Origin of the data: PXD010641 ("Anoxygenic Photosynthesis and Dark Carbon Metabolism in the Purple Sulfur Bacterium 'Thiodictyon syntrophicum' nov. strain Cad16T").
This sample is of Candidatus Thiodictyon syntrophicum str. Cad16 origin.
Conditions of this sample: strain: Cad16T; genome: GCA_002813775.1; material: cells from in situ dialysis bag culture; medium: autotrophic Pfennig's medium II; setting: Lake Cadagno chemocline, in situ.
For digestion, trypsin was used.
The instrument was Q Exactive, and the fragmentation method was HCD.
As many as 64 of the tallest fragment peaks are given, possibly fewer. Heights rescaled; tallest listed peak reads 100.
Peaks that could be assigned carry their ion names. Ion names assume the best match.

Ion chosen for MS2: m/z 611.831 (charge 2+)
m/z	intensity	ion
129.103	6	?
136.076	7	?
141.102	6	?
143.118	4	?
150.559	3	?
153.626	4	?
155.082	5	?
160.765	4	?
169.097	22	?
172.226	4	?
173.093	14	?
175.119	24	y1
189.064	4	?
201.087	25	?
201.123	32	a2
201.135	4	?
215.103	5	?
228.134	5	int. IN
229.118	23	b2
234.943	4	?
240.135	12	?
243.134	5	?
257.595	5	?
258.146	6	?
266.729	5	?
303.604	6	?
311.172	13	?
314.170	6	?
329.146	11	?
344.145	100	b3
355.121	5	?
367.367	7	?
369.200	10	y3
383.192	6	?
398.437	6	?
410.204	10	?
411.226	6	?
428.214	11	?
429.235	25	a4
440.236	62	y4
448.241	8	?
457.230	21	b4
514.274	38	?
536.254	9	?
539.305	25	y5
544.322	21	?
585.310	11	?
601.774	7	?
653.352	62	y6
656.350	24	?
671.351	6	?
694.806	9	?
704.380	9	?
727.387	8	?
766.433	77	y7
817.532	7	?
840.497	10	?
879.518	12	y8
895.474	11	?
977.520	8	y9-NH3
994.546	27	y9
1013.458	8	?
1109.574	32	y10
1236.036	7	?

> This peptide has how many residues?
Number of residues: 11.

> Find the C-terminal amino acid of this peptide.
It is arginine (R).

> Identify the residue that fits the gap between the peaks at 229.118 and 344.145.
Subtraction gives 115.027, which matches the residue mass of aspartate (D) (115.027).

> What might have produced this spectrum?
IDDIINVAGHR (confident, 99%)